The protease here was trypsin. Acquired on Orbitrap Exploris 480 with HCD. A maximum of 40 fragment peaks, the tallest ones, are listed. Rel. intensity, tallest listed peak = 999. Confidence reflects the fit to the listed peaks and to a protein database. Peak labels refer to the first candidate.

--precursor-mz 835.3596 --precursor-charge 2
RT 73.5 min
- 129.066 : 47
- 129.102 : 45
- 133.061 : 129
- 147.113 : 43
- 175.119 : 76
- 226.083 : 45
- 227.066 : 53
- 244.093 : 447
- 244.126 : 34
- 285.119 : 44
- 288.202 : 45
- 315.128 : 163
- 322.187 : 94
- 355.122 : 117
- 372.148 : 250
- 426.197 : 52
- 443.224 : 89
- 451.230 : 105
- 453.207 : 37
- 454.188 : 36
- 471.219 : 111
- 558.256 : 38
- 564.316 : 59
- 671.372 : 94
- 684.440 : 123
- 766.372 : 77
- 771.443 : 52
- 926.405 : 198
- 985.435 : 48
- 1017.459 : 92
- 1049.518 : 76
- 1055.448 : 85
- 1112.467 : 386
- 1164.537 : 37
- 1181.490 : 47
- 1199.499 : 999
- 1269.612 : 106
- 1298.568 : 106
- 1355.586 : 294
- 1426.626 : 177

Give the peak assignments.
175.12	y1 +R
322.19	y2 +F
451.23	y3 +E
564.32	y4 +I
766.37	y6 +SD
926.41	y7 +C(cam)
1055.45	y8 +E
1112.47	y9 +G
1199.50	y10 +S
1298.57	y11 +V
1355.59	y12 +G
1426.63	y13 +A
244.09	b2 +DQ
315.13	b3 +A
372.15	b4 +G
471.22	b5 +V
558.26	b6 +S
1181.49	y10-H2O
226.08	b2-H2O
227.07	b2-NH3
355.12	b4-NH3
453.21	b5-H2O
454.19	b5-NH3
443.22	a5
129.07	internal-AG

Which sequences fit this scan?
DQAGVSGEC(cam)SDIEFR
Match probability: 0.99

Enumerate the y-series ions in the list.
y1, y2, y3, y4, y6, y7, y8, y9, y10, y11, y12 and y13.

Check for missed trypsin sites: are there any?
Missed sites: 0.

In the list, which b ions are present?
b2, b3, b4, b5 and b6.

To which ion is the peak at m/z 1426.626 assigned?
At m/z 1426.626 the ion is y13, which denotes the last 13 residues (AGVSGECSDIEFR), charge 1+.